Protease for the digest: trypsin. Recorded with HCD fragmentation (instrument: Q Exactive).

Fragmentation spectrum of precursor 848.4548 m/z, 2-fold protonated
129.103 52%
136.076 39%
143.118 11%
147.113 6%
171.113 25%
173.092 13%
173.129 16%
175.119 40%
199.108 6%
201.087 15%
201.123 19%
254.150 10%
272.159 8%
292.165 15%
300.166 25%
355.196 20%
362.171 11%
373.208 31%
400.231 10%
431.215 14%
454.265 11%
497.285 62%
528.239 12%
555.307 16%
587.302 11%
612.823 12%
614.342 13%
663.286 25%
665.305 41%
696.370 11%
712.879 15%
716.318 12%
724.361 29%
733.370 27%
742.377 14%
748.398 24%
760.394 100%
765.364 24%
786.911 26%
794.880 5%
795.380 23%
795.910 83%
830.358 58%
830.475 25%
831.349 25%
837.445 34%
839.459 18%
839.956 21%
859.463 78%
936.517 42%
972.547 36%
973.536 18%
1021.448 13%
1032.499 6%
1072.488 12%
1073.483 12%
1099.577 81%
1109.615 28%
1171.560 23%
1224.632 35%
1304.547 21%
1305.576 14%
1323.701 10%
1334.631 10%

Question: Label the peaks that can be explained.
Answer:
175.119 → y1 +R
760.394 → y7
859.463 → y8 +V
972.547 → y9 +I
1109.615 → y10 +H
555.307 → y10++
1224.632 → y11 +D
612.823 → y11++
1323.701 → y12 +V
712.879 → y13++ +T
748.398 → y14++ +A
201.123 → b2 +TV
272.159 → b3 +A
373.208 → b4 +T
587.302 → b6 +VD
724.361 → b7 +H
837.445 → b8 +I
936.517 → b9 +V
742.377 → y7-H2O
254.150 → b3-H2O
355.196 → b4-H2O
454.265 → b5-H2O
173.129 → a2
696.370 → a7
143.118 → internal VA-CO
171.113 → internal VA
173.092 → internal AT
199.108 → internal PT

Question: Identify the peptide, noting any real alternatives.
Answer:
1. TVATVDHIVPTTSQAR: almost certain

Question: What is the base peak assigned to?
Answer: The signal at m/z 760.394 corresponds to y7, namely the last 7 residues (PTTSQAR), charge 1+.

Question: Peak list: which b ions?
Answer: b2, b3, b4, b6, b7, b8 and b9.

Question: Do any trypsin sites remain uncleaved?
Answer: Zero.